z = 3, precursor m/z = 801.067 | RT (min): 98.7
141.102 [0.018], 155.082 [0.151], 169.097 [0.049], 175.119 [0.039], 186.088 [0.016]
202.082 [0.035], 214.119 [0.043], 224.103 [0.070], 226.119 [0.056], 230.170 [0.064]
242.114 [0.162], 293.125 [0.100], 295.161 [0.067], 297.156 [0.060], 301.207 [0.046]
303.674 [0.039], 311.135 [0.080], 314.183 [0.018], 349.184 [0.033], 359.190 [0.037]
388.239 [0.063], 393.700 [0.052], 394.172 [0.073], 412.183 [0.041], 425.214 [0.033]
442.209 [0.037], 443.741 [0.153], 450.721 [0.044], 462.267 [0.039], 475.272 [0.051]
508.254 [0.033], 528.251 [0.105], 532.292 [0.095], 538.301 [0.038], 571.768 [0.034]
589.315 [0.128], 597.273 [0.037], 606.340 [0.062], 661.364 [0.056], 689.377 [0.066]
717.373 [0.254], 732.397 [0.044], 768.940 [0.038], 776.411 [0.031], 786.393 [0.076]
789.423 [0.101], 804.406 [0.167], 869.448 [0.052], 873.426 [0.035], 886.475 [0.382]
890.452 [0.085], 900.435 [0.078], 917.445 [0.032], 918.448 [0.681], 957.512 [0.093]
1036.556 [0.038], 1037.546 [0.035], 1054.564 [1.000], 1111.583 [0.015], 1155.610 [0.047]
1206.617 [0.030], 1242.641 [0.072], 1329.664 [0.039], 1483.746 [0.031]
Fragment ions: 141.10: int(PA-CO) | 155.08: int(PG) | 169.10: int(PA) | 175.12: y1 | 186.09: int(GQ) | 202.08: int(SN) | 224.10: int(PGS-H2O) | 226.12: int(APG) | 230.17: tag ion | 242.11: int(PGS) | 297.16: int(APGA) | 301.21: b1 | 349.18: y3 | 388.24: b2 | 425.21: int(PGAAQ) | 443.74: y9 2+ | 462.27: y4 | 475.27: b3 | 532.29: b4 | 538.30: int(PGAAQL) | 589.32: b5 | 661.36: y6 | 689.38: a6 | 717.37: b6 | 732.40: y7 | 776.41: a7 | 786.39: b7-H2O | 789.42: y8 | 804.41: b7 | 869.45: y9-NH3 | 886.48: y9 | 890.45: a8 | 900.44: b8-H2O | 918.45: b8 | 957.51: y10 | 1036.56: y11-H2O | 1037.55: y11-NH3 | 1054.56: y11 | 1155.61: y12 | 1242.64: y13 | 1483.75: y16
Top hit: [+229.1629]-ASSGGQSNPGSSTPAPGAAQLSSR
Chance of being right: 0.99
Modified residues: a TMT 6/10/11-plex tag on the N-terminus
Chemical formula: C94[13C]4H162N31[15N]O38
Calculated mass: 2400.1832 Da
Share of listed intensity explained: 81%
Backbone bonds with an ion: 19 of 23
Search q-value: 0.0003
Protein: Nostrin (NOSTRIN, Q8IVI9)
Organism: Homo sapiens
Order not shown by the fragments: P9-S11, A19-Q20

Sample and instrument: The material is from Homo sapiens. Recorded for this sample: material: lung tissue; clinical group: never-smoker lung adenocarcinoma without EGFR or ALK alteration; extract: tryptic peptides, high-pH reversed-phase fraction, global proteome; fraction: 23. Digested with trypsin. Instrument = Q Exactive; fragmentation = HCD.